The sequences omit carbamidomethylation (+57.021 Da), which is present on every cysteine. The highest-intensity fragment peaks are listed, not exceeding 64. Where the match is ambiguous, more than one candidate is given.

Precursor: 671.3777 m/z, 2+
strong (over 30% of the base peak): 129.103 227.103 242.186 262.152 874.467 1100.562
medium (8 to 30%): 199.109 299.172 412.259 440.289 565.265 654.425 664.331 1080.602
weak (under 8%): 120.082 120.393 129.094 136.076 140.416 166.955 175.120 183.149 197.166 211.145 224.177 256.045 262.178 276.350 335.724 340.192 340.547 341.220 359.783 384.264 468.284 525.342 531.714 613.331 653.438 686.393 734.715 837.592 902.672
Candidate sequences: {"KIPEPLVSTDSR": "weak", "KLPEPIVSTDSR": "weak"}
Neutral mass: 1340.741 Da
Marked peaks under the best match:
175.120,y1
183.149,int(IP-CO)
199.109,int(PE-CO)
211.145,int(IP)
224.177,b2-H2O
227.103,int(PE)
242.186,b2
262.152,y2
440.289,a4
468.284,b4
565.265,y5
664.331,y6
874.467,y8
1080.602,b10
1100.562,y10

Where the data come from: Origin (species): Homo sapiens. Acquired with HCD fragmentation.